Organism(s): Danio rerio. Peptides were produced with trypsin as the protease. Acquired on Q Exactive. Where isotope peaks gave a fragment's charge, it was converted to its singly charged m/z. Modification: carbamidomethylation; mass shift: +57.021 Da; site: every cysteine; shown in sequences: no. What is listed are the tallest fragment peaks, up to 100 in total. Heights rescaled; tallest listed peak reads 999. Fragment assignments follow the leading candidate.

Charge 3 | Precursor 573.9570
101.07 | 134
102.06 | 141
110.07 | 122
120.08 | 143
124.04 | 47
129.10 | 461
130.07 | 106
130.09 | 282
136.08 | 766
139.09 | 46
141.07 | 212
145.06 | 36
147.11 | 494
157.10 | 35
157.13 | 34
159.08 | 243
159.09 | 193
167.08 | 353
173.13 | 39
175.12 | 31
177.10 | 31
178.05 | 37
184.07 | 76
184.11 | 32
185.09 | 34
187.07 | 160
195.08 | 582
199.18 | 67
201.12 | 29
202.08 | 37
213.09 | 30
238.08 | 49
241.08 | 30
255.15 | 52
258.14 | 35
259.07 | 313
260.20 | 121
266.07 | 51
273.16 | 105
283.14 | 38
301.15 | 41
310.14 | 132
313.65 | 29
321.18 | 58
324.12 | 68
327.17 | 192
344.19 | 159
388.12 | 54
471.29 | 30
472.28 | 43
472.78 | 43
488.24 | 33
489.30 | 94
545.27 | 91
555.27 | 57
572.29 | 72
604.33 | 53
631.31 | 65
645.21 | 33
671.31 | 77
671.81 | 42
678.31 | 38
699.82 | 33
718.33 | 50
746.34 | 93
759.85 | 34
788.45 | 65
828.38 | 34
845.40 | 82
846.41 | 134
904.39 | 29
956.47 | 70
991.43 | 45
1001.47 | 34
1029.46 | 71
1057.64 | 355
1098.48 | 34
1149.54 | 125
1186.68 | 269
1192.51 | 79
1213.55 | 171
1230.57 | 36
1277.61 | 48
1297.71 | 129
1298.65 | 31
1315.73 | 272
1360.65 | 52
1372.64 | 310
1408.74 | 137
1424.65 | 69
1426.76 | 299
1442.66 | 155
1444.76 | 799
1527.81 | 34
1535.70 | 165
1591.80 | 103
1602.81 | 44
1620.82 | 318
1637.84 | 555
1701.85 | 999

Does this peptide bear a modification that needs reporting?
Yes. Mods: oxidation on M2.

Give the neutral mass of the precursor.
Result 1718.849 Da; calc: (m/z − 1.00728) × 3.

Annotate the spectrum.
1444.76 is y12 | 147.11 is y1 | 129.10 is y1-H2O | 1057.64 is y9 | 259.07 is b2-NH3 | 1426.76 is y12-H2O | 130.09 is y1-NH3 | 1186.68 is y10 | 1213.55 is b10-H2O | 1442.66 is b12-H2O | 102.06 is immonium E | 101.07 is a1 | 1297.71 is y11-H2O | 260.20 is y2 | 1591.80 is y13 | 489.30 is y4 | 671.31 is b11-H2O(2+) | 788.45 is y7 | 388.12 is b3-NH3 | 604.33 is y5 | 472.78 is y8(2+) | 472.28 is y4-NH3 | 671.81 is b11-NH3(2+) | 1527.81 is y13-CH4SO | 645.21 is b5-H2O | 471.29 is y4-H2O

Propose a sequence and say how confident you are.
QM[Oxidation]EEELRALDQTLK [99%]

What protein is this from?
Tropomyosin alpha-1 chain (tpm3, A0A8M2B602), residues 192 to 205.

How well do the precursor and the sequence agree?
The calculated m/z equals 573.9576; accordingly, the error equals -1.0 ppm.

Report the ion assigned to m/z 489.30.
m/z: 489.30 | Ion: y4 | Description: the last 4 residues (QTLK), charge 1+